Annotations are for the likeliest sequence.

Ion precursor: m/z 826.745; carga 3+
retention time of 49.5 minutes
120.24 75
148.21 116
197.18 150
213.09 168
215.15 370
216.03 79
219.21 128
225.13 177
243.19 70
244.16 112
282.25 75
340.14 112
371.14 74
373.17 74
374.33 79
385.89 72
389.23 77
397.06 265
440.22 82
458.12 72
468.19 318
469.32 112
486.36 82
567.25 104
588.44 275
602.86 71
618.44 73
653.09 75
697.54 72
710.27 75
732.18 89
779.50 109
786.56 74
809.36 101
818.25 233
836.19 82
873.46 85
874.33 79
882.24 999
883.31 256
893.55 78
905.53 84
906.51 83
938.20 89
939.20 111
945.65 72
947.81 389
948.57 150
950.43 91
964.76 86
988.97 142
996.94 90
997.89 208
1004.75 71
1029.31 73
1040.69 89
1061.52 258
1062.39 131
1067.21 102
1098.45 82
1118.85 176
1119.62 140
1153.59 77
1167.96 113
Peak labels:
| m/z | ion |
|---|---|
| 440.22 | y3 +HRK |
| 779.50 | y6 +PEI |
| 893.55 | y7 +N |
| 964.76 | y8 +A |
| 1061.52 | y9 +P |
| 882.24 | y15^2 |
| 947.81 | y16^2 +M |
| 996.94 | y17^2 +V |
| 1118.85 | y20^2 +DGA |
| 243.19 | b2 +EI |
| 486.36 | b5 +DGA |
| 225.13 | b2-H2O |
| 340.14 | b3-H2O |
| 468.19 | b5-H2O |
| 567.25 | b6-H2O |
| 215.15 | a2 |
| 588.44 | y10^2 or y15^3 |
| 120.24 | immonium F |
| 469.32 | b5-H2O+i |
| 1062.39 | y9+i |
Candidate sequences:
* EIDGAVMPQQFSNPANPEIHRK, probability 90%
Mods: none
Elemental formula: C107H168N32O34S
Theoretical neutral mass: 2477.2121 Da
Share of listed intensity explained: 47%
Backbone bonds with an ion: 9 of 21
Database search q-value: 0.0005
Precursor neutral mass: 2477.213 Da
Order not fixed by the main ion series: E1-I2, D3-A5, P8-N13, P17-I19, H20-K22

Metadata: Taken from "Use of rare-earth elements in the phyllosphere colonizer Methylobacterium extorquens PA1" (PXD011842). Organism: Methylorubrum extorquens PA1. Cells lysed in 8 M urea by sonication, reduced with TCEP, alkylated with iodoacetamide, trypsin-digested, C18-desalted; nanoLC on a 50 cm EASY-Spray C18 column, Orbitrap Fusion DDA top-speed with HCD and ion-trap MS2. Experimental condition: strain: PA1; material: bacterial cells. The peptides result from digestion with trypsin. MS instrument: Orbitrap Fusion | fragmentation: HCD. Fragment tolerance: 0.5 m/z.